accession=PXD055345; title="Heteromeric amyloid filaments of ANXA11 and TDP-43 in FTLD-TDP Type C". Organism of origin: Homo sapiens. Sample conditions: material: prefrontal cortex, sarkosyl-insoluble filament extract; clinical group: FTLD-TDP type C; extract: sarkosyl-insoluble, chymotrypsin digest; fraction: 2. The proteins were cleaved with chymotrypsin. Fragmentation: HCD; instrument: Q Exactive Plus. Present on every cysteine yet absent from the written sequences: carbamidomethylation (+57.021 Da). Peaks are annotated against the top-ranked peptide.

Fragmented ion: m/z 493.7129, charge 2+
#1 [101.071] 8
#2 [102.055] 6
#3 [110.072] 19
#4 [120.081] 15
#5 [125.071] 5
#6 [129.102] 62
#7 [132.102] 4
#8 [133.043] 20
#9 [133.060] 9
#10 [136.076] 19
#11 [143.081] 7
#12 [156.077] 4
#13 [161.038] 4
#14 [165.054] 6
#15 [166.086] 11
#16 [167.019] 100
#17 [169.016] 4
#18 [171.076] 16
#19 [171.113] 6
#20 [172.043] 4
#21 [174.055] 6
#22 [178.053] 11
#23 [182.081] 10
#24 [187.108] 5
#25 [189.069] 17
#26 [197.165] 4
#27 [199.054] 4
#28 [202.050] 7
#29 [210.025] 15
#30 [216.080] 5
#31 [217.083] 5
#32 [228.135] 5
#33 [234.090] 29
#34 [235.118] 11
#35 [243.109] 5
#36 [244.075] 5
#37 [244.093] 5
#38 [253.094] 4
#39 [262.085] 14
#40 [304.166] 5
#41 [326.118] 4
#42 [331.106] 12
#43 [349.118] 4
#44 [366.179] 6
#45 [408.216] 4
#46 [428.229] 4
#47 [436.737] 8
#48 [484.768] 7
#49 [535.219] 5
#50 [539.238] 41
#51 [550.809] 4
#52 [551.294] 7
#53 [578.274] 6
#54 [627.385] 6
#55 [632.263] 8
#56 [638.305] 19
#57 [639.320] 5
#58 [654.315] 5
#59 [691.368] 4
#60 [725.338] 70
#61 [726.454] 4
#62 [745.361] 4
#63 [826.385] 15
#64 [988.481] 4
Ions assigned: 166.086 = y1 | 326.118 = y2 | 539.238 = y4 | 638.305 = y5 | 725.338 = y6 | 826.385 = y7 | 262.085 = b2 | 349.118 = b3 | 244.075 = b2-H2O | 331.106 = b3-H2O | 133.043 = a1 | 234.090 = a2 | 120.081 = immonium F
Putative IDs:
- CTSVGRCF	very high, 99%
Molecular formula: C39H63N13O13S2; Mass error: +0.3 ppm; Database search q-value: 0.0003; Organism: Homo sapiens; Observed mass: 985.411 Da